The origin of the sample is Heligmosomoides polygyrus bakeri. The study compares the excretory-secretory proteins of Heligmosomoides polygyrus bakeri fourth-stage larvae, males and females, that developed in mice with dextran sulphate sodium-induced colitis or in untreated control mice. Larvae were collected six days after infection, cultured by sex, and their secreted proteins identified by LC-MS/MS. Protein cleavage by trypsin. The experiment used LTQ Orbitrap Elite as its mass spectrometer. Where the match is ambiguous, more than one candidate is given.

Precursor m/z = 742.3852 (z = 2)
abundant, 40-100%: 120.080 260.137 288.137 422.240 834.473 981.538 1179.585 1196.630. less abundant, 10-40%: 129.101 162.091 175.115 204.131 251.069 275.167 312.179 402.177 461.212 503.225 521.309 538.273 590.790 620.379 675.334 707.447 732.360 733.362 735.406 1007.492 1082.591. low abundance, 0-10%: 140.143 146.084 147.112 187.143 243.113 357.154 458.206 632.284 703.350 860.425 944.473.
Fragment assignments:
y(1) +K	147.112
y(2) +G	204.131
y(3) +A	275.167
y(4) +F	422.240
y(5) +V	521.309
y(6) +V	620.379
y(7) +D	735.406
y(8) +V	834.473
y(9) +F	981.538
y(10) +T	1082.591
y(11) +N	1196.630
b(2) +(+26)-NF	288.137
b(3) +N	402.177
b(4) +T	503.225
y(1)-H2O	129.101
b(5)-H2O	632.284
a(2)	260.137
imm F	120.080
Candidate peptides:
* (+26)-NFNTFVDVVFAGK (85%)
Modified residues: an acetaldehyde adduct on the N-terminus
Calculated monoisotopic mass: 1482.7507 Da
Share of listed intensity explained: 64%
Protein match: Nuclear disruption protein (HPBE_LOCUS1603, A0A183F610)
Neutral mass: 1482.756 Da
Order not fixed by the main ion series: N1-F2